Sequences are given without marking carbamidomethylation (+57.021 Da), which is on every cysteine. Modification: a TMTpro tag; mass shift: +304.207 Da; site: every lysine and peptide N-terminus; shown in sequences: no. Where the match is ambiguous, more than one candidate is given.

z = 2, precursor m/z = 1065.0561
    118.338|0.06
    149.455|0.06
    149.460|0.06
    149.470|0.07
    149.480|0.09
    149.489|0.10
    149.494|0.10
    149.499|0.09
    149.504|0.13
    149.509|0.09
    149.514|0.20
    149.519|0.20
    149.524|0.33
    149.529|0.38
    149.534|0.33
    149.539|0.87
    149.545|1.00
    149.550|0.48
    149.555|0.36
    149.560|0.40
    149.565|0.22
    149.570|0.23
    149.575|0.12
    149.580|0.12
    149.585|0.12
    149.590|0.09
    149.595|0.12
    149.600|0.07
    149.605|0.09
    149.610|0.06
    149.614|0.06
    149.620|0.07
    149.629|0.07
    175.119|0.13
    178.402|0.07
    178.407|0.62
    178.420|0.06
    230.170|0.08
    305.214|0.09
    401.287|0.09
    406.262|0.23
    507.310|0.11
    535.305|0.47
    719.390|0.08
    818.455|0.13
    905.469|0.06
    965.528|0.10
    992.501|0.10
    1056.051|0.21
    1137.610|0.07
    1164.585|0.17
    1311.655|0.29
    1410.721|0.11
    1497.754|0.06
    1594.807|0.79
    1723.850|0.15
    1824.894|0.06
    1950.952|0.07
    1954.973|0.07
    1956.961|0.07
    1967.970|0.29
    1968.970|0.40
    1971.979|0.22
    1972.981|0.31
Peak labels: y15 1594.807, b2 535.305, b1 406.262, p-18^2 1056.051, y11 1164.585, y16 1723.850, y1 175.119, b5 818.455, a2 507.310, y13 1410.721, b6 965.528, y9 992.501, y3 401.287, tag ion 305.214, b4 719.390, b8 1137.610, b15-17 1824.894, y8 905.469, y14 1497.754
Likeliest peptide: TEPSVFTASSSNSELIR
Estimated confidence: secure, 99%
Chemical formula: C85[13C]7H150N22[15N]2O33; Cleavages seen: 10 of 16; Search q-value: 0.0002; From protein: Deubiquitinating protein VCPIP1 (VCPIP1, Q96JH7); Location: 1067-1083

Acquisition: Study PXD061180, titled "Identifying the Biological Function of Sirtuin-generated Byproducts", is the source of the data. Sample organism: Homo sapiens. Experimental condition: strain: HCT116; material: cell lysate; extract: soluble fraction after 48-58 °C heat gradient; multiplexed treatments: water control, O-acetyl-ADP-ribose, ADP-ribose, nicotinamide, NAD, AMP (1 mM each). Peptides were produced with trypsin as the protease. Fragment spectra were generated by HCD and measured on Orbitrap Fusion Lumos.